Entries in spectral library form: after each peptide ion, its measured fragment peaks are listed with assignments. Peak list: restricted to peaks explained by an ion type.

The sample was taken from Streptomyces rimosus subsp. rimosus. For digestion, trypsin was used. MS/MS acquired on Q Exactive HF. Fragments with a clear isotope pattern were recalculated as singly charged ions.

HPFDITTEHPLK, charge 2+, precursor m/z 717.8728
1. 110.072 (rel. int. 999) (H immonium)
2. 129.103 (rel. int. 218) (y1-H2O)
3. 130.086 (rel. int. 57) (y1-NH3)
4. 147.113 (rel. int. 187) (y1)
5. 183.149 (rel. int. 105) (internal PL-CO)
6. 211.144 (rel. int. 113) (internal PL)
7. 235.119 (rel. int. 669) (b2)
8. 260.197 (rel. int. 84) (y2)
9. 357.250 (rel. int. 513) (y3)
10. 360.154 (rel. int. 276) (internal PFD)
11. 364.176 (rel. int. 185) (b3-H2O)
12. 476.297 (rel. int. 69) (y4-H2O)
13. 494.310 (rel. int. 95) (y4)
14. 825.446 (rel. int. 130) (y7)
15. 923.426 (rel. int. 222) (b8-H2O)
16. 938.530 (rel. int. 89) (y8)
17. 941.442 (rel. int. 249) (b8)
18. 1053.561 (rel. int. 216) (y9)
19. 1060.484 (rel. int. 454) (b9-H2O)
20. 1078.498 (rel. int. 163) (b9)
21. 1157.540 (rel. int. 72) (b10-H2O)
22. 1200.630 (rel. int. 232) (y10)
23. 1270.618 (rel. int. 85) (b11-H2O)
24. 1288.624 (rel. int. 73) (b11)
25. 1297.685 (rel. int. 383) (y11)
Chance of being right: 0.99

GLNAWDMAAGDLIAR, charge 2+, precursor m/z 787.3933
1. 143.118 (rel. int. 283) (a2)
2. 158.093 (rel. int. 128) (y1-NH3)
3. 159.092 (rel. int. 192) (W immonium)
4. 171.113 (rel. int. 221) (b2)
5. 175.120 (rel. int. 575) (y1)
6. 246.157 (rel. int. 83) (y2)
7. 285.157 (rel. int. 438) (b3)
8. 328.198 (rel. int. 106) (a4)
9. 356.194 (rel. int. 207) (b4)
10. 472.327 (rel. int. 295) (y4)
11. 644.375 (rel. int. 320) (y6)
12. 715.414 (rel. int. 408) (y7)
13. 917.491 (rel. int. 540) (y9)
14. 1032.518 (rel. int. 999) (y10)
15. 1218.596 (rel. int. 714) (y11)
16. 1289.631 (rel. int. 209) (y12)
Chance of being right: 0.99

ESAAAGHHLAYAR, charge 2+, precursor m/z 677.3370
1. 102.056 (rel. int. 56) (a1)
2. 110.072 (rel. int. 290) (H immonium)
3. 167.093 (rel. int. 38) (internal GH-CO)
4. 175.120 (rel. int. 421) (y1)
5. 189.088 (rel. int. 49) (a2)
6. 195.089 (rel. int. 56) (internal GH)
7. 199.072 (rel. int. 140) (b2-H2O)
8. 217.083 (rel. int. 104) (b2)
9. 230.114 (rel. int. 62) (internal SAA)
10. 246.157 (rel. int. 80) (y2)
11. 270.110 (rel. int. 339) (b3-H2O)
12. 288.120 (rel. int. 169) (b3)
13. 341.147 (rel. int. 114) (b4-H2O)
14. 359.157 (rel. int. 84) (b4)
15. 365.704 (rel. int. 106) (y6++)
16. 409.220 (rel. int. 112) (y3)
17. 412.183 (rel. int. 42) (b5-H2O)
18. 462.744 (rel. int. 163) (y8++)
19. 480.257 (rel. int. 299) (y4)
20. 593.344 (rel. int. 469) (y5)
21. 612.816 (rel. int. 181) (y12++)
22. 624.277 (rel. int. 142) (b7)
23. 730.402 (rel. int. 999) (y6)
24. 761.333 (rel. int. 79) (b8)
25. 867.461 (rel. int. 496) (y7)
26. 924.481 (rel. int. 773) (y8)
27. 945.450 (rel. int. 65) (b10)
28. 995.520 (rel. int. 788) (y9)
29. 1066.554 (rel. int. 403) (y10)
30. 1137.595 (rel. int. 172) (y11)
Chance of being right: 0.99

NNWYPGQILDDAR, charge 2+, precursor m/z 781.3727
1. 136.076 (rel. int. 78) (Y immonium)
2. 155.082 (rel. int. 25) (internal PG)
3. 159.092 (rel. int. 190) (W immonium)
4. 175.119 (rel. int. 107) (y1)
5. 199.181 (rel. int. 42) (internal IL-CO)
6. 212.067 (rel. int. 73) (b2-NH3)
7. 227.176 (rel. int. 27) (internal IL)
8. 229.094 (rel. int. 330) (b2)
9. 246.157 (rel. int. 183) (y2)
10. 283.141 (rel. int. 39) (internal PGQ)
11. 361.184 (rel. int. 71) (y3)
12. 387.178 (rel. int. 36) (a3)
13. 398.146 (rel. int. 59) (b3-NH3)
14. 415.173 (rel. int. 346) (b3)
15. 589.294 (rel. int. 42) (y5)
16. 702.377 (rel. int. 31) (y6)
17. 887.463 (rel. int. 66) (y8)
18. 967.491 (rel. int. 25) (y9-NH3)
19. 984.513 (rel. int. 999) (y9)
20. 1147.578 (rel. int. 213) (y10)
21. 1333.659 (rel. int. 81) (y11)
Chance of being right: 0.99

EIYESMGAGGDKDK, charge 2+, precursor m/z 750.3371
1. 129.066 (rel. int. 53) (internal GA)
2. 129.103 (rel. int. 143) (y1-H2O)
3. 130.087 (rel. int. 43) (y1-NH3)
4. 136.076 (rel. int. 914) (Y immonium)
5. 147.113 (rel. int. 71) (y1)
6. 186.088 (rel. int. 32) (internal GAG)
7. 215.140 (rel. int. 908) (a2)
8. 225.124 (rel. int. 91) (b2-H2O)
9. 243.135 (rel. int. 452) (b2)
10. 249.161 (rel. int. 72) (internal IY-CO)
11. 262.140 (rel. int. 101) (y2)
12. 265.119 (rel. int. 177) (internal YE-CO)
13. 277.156 (rel. int. 49) (internal IY)
14. 293.114 (rel. int. 365) (internal YE)
15. 362.135 (rel. int. 105) (internal YES-H2O)
16. 380.147 (rel. int. 162) (internal YES)
17. 388.188 (rel. int. 186) (b3-H2O)
18. 390.237 (rel. int. 182) (y3)
19. 406.200 (rel. int. 98) (b3)
20. 505.265 (rel. int. 30) (y4)
21. 517.230 (rel. int. 53) (b4-H2O)
22. 535.241 (rel. int. 54) (b4)
23. 562.286 (rel. int. 79) (y5)
24. 604.262 (rel. int. 81) (b5-H2O)
25. 619.307 (rel. int. 316) (y6)
26. 622.273 (rel. int. 32) (b5)
27. 690.346 (rel. int. 164) (y7)
28. 729.358 (rel. int. 45) (y8-H2O)
29. 747.365 (rel. int. 758) (y8)
30. 878.406 (rel. int. 403) (y9)
31. 947.430 (rel. int. 46) (y10-H2O)
32. 948.405 (rel. int. 40) (y10-NH3)
33. 965.438 (rel. int. 999) (y10)
34. 1076.473 (rel. int. 167) (y11-H2O)
35. 1094.480 (rel. int. 462) (y11)
36. 1221.524 (rel. int. 63) (b12-NH3)
37. 1239.538 (rel. int. 39) (y12-H2O)
38. 1257.546 (rel. int. 868) (y12)
Chance of being right: 0.99

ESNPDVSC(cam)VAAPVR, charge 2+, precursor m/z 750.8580
1. 158.091 (rel. int. 77) (y1-NH3)
2. 175.119 (rel. int. 594) (y1)
3. 274.187 (rel. int. 238) (y2)
4. 312.153 (rel. int. 85) (internal PDV)
5. 313.114 (rel. int. 141) (b3-H2O)
6. 371.239 (rel. int. 222) (y3)
7. 442.280 (rel. int. 151) (y4)
8. 513.314 (rel. int. 269) (y5)
9. 612.377 (rel. int. 95) (y6)
10. 624.266 (rel. int. 61) (b6-H2O)
11. 772.418 (rel. int. 215) (y7)
12. 859.447 (rel. int. 879) (y8)
13. 1170.593 (rel. int. 999) (y11)
Chance of being right: 0.99